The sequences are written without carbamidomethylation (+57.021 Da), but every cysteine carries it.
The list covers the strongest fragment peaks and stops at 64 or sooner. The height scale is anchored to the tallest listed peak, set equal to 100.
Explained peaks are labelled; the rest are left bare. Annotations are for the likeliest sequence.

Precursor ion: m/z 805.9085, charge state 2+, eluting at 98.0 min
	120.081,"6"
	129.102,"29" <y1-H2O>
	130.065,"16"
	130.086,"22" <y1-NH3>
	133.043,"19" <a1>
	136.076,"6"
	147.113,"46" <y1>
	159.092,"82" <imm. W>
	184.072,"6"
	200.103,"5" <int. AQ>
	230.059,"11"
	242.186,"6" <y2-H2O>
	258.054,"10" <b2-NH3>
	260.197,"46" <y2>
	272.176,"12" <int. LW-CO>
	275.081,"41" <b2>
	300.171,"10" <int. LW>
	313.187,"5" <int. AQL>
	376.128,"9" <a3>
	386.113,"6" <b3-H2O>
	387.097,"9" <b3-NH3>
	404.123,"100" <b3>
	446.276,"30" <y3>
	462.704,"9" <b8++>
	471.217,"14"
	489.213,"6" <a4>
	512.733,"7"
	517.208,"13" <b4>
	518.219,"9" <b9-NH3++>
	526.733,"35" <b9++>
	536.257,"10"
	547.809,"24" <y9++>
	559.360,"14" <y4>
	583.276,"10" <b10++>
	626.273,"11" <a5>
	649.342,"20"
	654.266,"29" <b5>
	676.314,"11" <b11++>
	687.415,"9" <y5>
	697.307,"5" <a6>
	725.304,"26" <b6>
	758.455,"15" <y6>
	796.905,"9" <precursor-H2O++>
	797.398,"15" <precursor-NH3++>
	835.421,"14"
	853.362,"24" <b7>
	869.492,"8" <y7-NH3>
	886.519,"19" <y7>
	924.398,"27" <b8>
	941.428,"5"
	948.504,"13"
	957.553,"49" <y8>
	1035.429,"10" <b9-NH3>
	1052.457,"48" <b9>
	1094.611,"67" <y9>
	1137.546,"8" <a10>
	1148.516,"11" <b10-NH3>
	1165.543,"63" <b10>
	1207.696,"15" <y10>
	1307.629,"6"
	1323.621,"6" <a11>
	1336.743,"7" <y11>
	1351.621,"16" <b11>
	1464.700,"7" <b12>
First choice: CNEIHAQAQLWLK (prob. 99%)
Modifications: only the fixed ones
Chemical formula: C71H111N21O20S
Monoisotopic mass: 1609.8035 Da
Explained intensity: 89%
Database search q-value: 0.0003
Measured neutral mass: 1609.802 Da
Termini: one end was not made by the enzyme

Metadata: Digestion of the proteins employed trypsin. Precursors were fragmented using HCD; instrument: Orbitrap Exploris 480.